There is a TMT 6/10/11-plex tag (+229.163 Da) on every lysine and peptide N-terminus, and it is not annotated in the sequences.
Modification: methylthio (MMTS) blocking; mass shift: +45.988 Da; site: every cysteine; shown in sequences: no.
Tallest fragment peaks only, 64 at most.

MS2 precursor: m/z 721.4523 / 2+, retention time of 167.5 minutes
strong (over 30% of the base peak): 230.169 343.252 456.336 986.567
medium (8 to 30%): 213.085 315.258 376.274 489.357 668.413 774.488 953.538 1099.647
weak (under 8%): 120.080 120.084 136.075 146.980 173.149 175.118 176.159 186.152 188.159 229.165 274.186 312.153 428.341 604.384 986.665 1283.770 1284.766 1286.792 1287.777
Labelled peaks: internal PD (213.085) | whole tag (230.169) | internal PDV (312.153) | a1 (315.258) | b1 (343.252) | y1 (376.274) | a2 (428.341) | b2 (456.336) | y2 (489.357) | y3 (604.384) | b4 (668.413) | y5 (774.488) | b7 (953.538) | y7 (986.567) | y8 (1099.647)
Best match: IIPDVADLK, probability 99%
Modifications: only the fixed ones; Intensity explained: 87%; Bond coverage: 6 of 8; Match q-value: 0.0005; Precursor neutral mass: 1440.890 Da; Stretches of unproven order: P3-D4, V5-A6

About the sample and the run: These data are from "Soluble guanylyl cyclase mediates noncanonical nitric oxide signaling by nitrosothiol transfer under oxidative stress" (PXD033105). The study covers Mus musculus and Rattus norvegicus. Protease: trypsin. Instrument | Q Exactive HF.